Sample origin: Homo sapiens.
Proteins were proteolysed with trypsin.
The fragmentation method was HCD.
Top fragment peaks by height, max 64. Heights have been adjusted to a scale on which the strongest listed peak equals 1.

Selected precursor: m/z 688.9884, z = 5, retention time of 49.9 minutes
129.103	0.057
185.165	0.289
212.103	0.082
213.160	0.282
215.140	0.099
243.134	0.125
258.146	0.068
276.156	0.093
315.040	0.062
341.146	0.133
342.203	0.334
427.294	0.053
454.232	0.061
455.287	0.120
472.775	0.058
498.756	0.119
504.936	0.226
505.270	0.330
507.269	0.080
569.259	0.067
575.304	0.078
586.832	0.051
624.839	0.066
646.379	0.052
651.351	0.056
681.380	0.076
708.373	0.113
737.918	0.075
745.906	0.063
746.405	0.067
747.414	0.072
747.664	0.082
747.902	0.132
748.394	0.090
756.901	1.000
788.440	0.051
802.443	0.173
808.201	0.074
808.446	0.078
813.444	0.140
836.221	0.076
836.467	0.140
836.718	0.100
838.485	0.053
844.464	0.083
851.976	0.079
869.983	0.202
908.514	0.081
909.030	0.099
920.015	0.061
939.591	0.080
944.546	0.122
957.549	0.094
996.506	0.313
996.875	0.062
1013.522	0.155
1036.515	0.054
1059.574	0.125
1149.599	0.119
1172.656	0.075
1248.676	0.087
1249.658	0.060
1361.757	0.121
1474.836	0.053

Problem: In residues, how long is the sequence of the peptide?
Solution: 30 amino acid residues.

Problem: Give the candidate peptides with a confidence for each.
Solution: VLEIPYKGKDLSM(ox)IVLLPNEIDGLQKLEEK
Confidence: high
Could also be: none

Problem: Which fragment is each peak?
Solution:
| m/z | ion |
|---|---|
| 129.10 | y1-H2O |
| 185.17 | a2 |
| 212.10 | internal-PN |
| 213.16 | b2 |
| 215.14 | internal-LE-CO |
| 243.13 | internal-LE |
| 258.15 | y2-H2O |
| 276.16 | y2 |
| 341.15 | internal-PNE |
| 342.20 | b3 |
| 427.29 | a4 |
| 454.23 | internal-LPNE |
| 455.29 | b4 |
| 472.78 | y8++ |
| 504.94 | y13+++ |
| 505.27 | y13+++ iso1 |
| 569.26 | internal-PNEID |
| 586.83 | y10++ |
| 646.38 | y5 |
| 651.35 | y11++ |
| 708.37 | y12++ |
| 745.91 | b13++ |
| 746.41 | b13++ iso1 |
| 747.90 | y13-H2O++ |
| 748.39 | y13-NH3++ |
| 756.90 | y13++ |
| 802.44 | b14++ |
| 813.44 | y14++ |
| 851.98 | b15++ |
| 869.98 | y15++ |
| 908.51 | b16++ |
| 944.55 | y8 |
| 1059.57 | y9 |
| 1172.66 | y10 |

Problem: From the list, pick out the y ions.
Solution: y2, y5, y8, y9, y10, y11, y12, y13, y14 and y15.